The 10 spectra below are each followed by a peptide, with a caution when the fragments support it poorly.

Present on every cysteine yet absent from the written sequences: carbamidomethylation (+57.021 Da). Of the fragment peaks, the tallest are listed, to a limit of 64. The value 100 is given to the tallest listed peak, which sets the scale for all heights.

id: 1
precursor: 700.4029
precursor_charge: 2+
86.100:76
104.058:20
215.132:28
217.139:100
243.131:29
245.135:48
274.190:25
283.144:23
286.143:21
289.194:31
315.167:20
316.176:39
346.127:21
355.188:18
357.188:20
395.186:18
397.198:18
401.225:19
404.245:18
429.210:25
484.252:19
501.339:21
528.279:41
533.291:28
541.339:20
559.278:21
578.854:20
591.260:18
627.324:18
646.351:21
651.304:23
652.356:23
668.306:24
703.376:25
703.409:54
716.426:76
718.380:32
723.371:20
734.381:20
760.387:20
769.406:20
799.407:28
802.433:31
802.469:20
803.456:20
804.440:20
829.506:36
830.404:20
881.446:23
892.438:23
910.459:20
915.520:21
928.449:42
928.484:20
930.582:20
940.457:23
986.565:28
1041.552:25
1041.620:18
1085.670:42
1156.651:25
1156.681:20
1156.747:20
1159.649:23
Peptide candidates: no confident match
Precursor neutral mass: 1398.791 Da

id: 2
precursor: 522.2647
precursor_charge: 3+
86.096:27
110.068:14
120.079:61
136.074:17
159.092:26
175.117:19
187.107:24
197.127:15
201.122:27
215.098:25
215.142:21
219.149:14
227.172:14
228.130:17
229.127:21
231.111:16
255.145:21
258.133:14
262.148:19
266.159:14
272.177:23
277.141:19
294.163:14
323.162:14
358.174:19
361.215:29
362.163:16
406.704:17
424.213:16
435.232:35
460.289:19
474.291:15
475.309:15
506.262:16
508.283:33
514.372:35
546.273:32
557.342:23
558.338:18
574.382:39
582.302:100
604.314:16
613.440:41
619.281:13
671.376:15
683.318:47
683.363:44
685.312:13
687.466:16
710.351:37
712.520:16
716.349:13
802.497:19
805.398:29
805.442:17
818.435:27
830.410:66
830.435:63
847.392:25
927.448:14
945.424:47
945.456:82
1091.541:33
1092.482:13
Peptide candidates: unidentified
Precursor neutral mass: 1563.772 Da

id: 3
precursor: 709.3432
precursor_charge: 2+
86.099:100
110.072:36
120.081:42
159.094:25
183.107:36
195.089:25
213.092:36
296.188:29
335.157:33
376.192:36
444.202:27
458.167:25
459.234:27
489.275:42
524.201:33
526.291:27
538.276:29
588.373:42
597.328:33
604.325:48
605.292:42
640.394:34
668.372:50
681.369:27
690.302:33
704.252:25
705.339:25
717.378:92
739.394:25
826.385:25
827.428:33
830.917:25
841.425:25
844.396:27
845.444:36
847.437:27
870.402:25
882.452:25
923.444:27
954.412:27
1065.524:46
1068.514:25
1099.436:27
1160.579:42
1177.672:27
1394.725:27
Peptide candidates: unidentified
Precursor neutral mass: 1416.672 Da

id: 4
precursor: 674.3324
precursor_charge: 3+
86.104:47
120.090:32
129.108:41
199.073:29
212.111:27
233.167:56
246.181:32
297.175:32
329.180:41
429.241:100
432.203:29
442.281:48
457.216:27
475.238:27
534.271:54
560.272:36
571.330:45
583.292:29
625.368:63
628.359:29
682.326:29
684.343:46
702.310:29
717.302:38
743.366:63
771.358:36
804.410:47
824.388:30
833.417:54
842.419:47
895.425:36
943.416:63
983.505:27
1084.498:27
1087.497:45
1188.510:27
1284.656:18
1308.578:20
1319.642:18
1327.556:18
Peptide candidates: not identified
Precursor neutral mass: 2019.975 Da

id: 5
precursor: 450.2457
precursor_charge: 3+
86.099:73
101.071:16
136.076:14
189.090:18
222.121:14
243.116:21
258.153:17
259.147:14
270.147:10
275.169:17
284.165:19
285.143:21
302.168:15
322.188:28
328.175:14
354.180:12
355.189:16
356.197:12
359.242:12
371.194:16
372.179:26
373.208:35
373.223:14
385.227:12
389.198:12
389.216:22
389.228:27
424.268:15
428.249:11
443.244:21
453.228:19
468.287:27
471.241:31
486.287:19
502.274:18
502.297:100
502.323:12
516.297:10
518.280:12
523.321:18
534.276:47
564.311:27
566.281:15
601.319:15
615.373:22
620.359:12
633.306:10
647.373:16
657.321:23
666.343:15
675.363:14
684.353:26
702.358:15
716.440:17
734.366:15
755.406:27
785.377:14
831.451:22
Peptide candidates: unknown
Precursor neutral mass: 1347.715 Da

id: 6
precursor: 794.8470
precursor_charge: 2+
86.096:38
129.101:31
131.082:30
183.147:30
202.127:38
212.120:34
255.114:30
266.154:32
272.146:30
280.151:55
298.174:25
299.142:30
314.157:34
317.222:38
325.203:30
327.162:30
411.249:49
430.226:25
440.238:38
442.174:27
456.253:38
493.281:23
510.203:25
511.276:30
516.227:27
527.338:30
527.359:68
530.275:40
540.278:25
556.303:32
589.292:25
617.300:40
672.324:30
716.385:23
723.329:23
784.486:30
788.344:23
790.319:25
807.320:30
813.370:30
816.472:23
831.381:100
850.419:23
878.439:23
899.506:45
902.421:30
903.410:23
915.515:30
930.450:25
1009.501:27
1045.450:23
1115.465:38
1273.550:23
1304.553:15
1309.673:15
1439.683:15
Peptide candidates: none found
Precursor neutral mass: 1587.679 Da

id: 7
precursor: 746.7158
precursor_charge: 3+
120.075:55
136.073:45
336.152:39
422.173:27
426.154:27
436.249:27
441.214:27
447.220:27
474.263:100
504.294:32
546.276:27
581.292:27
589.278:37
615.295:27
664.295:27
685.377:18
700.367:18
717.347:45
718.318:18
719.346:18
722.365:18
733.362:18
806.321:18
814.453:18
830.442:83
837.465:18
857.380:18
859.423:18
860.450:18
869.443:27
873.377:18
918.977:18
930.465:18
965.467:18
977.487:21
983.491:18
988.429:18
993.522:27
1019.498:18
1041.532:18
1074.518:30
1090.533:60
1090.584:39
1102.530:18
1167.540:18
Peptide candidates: no reliable match
Precursor neutral mass: 2237.126 Da

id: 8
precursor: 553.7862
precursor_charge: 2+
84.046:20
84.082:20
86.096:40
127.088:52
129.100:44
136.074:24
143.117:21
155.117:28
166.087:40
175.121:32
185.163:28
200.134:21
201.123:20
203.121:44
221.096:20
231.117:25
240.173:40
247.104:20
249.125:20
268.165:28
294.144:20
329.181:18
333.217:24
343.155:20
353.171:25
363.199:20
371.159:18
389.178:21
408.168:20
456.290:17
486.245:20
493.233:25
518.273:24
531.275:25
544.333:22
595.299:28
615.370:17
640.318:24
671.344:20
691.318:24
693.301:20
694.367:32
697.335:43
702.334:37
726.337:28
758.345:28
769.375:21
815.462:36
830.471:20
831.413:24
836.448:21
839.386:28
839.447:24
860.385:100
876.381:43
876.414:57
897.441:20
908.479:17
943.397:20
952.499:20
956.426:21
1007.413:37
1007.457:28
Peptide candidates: no reliable match
Precursor neutral mass: 1105.558 Da

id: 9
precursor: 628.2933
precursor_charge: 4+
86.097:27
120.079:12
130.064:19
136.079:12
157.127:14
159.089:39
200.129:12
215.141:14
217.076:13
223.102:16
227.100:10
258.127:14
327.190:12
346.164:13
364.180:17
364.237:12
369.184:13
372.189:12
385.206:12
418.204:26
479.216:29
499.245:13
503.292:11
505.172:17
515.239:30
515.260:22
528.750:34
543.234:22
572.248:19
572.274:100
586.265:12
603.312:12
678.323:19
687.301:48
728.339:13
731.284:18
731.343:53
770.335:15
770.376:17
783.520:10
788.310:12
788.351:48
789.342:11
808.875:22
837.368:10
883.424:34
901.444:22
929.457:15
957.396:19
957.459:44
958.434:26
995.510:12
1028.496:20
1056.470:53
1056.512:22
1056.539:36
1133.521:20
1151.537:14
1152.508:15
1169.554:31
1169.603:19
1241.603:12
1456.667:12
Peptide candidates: no confident match
Precursor neutral mass: 2509.144 Da

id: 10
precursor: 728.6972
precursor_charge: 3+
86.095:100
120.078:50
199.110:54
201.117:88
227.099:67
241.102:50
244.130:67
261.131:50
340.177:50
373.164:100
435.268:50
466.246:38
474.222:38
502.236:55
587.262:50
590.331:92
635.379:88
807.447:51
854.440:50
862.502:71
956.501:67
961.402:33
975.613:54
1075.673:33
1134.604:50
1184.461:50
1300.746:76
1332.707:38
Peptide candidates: {"TMADSSYQPEVLNILSFLR": "probable, 85%", "something unlisted": "outside chance, 15%"}
Intensity explained: 26%
Protein's organism: Homo sapiens
Precursor neutral mass: 2183.070 Da
Stretches of unproven order: T1-Q8, P9-L12, N13-I14, L15-S16, F17-R19
Ions assigned: 86.10 is imm. L/I; 120.08 is imm. F; 435.27 is y3; 635.38 is y5; 862.50 is y7; 1300.75 is y11

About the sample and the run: This one is from Homo sapiens. The peptides result from digestion with trypsin. The measurements were made on TripleTOF 5600.